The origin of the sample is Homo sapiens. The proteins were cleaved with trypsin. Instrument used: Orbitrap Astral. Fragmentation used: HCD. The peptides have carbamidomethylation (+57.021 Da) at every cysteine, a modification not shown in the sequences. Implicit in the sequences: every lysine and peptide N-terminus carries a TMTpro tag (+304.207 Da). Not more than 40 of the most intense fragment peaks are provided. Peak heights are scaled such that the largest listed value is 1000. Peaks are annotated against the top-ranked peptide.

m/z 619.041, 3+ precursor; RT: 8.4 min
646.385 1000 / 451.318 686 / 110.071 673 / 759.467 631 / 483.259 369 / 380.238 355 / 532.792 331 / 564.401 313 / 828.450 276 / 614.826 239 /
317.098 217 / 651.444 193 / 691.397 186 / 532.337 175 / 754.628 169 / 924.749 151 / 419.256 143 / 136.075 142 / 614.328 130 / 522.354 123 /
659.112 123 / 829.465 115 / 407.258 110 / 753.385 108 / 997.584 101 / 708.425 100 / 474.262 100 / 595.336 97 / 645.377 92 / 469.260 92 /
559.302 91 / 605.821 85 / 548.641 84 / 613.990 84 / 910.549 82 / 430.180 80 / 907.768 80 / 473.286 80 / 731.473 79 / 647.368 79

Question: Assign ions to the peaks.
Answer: y1 at 451.32; y2 at 564.40; y6 at 910.55; y7 at 997.58; b1 at 419.26; b2 at 532.34; b3 at 646.39; b4 at 759.47; a4 at 731.47

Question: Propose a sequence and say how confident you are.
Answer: NLNLVSSTASIK
Certainty: 99%